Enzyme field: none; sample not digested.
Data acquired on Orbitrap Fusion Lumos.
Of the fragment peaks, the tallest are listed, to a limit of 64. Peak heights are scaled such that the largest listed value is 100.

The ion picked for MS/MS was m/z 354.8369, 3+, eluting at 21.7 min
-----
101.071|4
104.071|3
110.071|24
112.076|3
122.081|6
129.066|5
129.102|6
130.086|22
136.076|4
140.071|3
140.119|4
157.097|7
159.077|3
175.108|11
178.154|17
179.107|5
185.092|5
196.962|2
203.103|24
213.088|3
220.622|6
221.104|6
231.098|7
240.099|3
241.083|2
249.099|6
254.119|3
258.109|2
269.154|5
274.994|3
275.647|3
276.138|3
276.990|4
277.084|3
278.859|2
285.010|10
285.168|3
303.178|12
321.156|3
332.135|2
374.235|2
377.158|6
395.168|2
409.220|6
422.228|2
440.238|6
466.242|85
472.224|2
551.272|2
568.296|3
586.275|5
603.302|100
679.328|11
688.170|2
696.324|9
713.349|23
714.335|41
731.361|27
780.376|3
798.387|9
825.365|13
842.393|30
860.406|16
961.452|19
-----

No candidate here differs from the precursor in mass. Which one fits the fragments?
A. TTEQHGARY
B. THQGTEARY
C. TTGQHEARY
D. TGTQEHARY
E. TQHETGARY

A, i.e. TTEQHGARY. The b and y ions that match come to 7 for A, 3 for B, 4 for C, 3 for D and 4 for E.

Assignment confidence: confident
Peak identities: 409.220 y3+, 466.242 y4+, 603.302 y5+, 731.361 y6+, 860.406 y7+, 961.452 y8+, 203.103 b2+, 321.156 y2-NH3+, 586.275 y5-NH3+, 714.335 y6-NH3+, 842.393 y7-H2O+, 472.224 y8-H2O++, 185.092 b2-H2O+, 175.108 a2+, 129.066 internal-GA, 213.088 internal-TE-H2O, 231.098 internal-TE, 240.099 internal-EQ-H2O, 258.109 internal-EQ, 285.168 internal-GAR, 377.158 internal-EQH-H2O, 395.168 internal-EQH, 422.228 internal-HGAR, 101.071 imm. Q, 110.071 imm. H, 136.076 imm. Y